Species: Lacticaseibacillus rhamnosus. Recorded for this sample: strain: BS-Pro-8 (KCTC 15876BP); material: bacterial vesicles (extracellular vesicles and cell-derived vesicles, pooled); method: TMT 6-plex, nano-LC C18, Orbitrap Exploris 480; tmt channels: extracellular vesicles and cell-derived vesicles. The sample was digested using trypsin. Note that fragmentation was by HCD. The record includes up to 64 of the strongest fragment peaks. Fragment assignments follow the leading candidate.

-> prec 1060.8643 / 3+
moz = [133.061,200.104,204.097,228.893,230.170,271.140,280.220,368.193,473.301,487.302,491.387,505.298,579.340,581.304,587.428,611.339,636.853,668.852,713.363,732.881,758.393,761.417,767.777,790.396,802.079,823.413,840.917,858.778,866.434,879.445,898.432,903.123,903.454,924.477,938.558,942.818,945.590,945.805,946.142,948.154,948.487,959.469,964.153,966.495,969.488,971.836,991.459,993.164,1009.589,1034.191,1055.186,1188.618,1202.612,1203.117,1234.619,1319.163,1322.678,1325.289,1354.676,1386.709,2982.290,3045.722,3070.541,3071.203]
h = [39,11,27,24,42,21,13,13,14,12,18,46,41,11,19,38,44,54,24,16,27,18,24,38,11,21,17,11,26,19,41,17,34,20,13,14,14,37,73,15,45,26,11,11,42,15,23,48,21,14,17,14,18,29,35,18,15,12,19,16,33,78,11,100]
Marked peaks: y1 +N 133.06, y2 +A 204.10, y8 713.36, b1 +(+229.16)-K(+229.16) 587.43, b4 +M(+15.99)GF 938.56, b5 +A 1009.59, b5²⁺ 505.30, b7²⁺ +PD 611.34, b8²⁺ +D 668.85, b9²⁺ +Q 732.88, b10²⁺ +D 790.40, b11²⁺ +T 840.92, b12²⁺ +D 898.43, b14²⁺ +AD 991.46, b16²⁺ +EK(+229.16) 1234.62, b5-CH4SO 945.59, p-NH3³⁺ 1055.19, int. AAQ 271.14, int. PAAQ 368.19, whole tag 230.17
Candidate: (+229.16)-K(+229.16)M(+15.99)GFAPDDQDTDADEK(+229.16)PAAQAAAN
Posterior probability: 0.99
Runners-up: none close
PTMs: a TMT 6/10/11-plex tag on the N-terminus, a TMT 6/10/11-plex tag on K1, oxidation on M2 and a TMT 6/10/11-plex tag on K16; Backbone bonds with an ion: 13 of 23; Protein match: ATP synthase subunit beta (atpD, A0A171J9P8); Protein positions: 465-488; Organism: Lacticaseibacillus rhamnosus; Precursor neutral mass: 3179.571 Da; Stretches of unproven order: M2-F4, P6-D7, A13-D14, E15-K16, P17-A22